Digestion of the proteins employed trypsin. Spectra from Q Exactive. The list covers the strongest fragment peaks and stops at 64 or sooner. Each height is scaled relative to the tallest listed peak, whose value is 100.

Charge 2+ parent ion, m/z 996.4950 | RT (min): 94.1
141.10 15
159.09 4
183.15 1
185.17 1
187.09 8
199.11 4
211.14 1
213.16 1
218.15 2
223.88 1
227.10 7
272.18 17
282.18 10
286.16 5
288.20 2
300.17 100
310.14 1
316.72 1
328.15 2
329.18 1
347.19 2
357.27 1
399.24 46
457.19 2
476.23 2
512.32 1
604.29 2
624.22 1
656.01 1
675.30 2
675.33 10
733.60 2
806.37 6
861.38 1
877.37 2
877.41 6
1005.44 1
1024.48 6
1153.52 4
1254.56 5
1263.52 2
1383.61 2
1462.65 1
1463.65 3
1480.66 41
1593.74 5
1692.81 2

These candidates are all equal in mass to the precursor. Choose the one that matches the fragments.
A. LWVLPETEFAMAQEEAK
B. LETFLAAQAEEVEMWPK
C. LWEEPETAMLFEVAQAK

Candidate A, LWVLPETEFAMAQEEAK. Counting the matched b and y ions gives 17 for A, 0 for B and 3 for C.

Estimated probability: 0.99
Fragment annotation: 300.17 = b2, 399.24 = b3, 1480.66 = y13, 272.18 = a2, 675.33 = y6, 227.10 = int. PE, 1024.48 = y9, 806.37 = y7, 877.41 = y8, 1254.56 = y11, 286.16 = int. WV, 1593.74 = y14, 159.09 = immonium W, 199.11 = int. PE-CO, 1153.52 = y10, 1463.65 = y13-NH3, 328.15 = int. PET, 604.29 = y5, 1692.81 = y15, 476.23 = y4, 1383.61 = y12, 347.19 = y3, 457.19 = int. PETE, 675.30 = int. PETEFA, 218.15 = y2, 211.14 = int. LP, 512.32 = b4, 1462.65 = y13-H2O, 185.17 = int. VL-CO, 329.18 = y3-H2O, 183.15 = int. LP-CO, 310.14 = int. PET-H2O, 213.16 = int. VL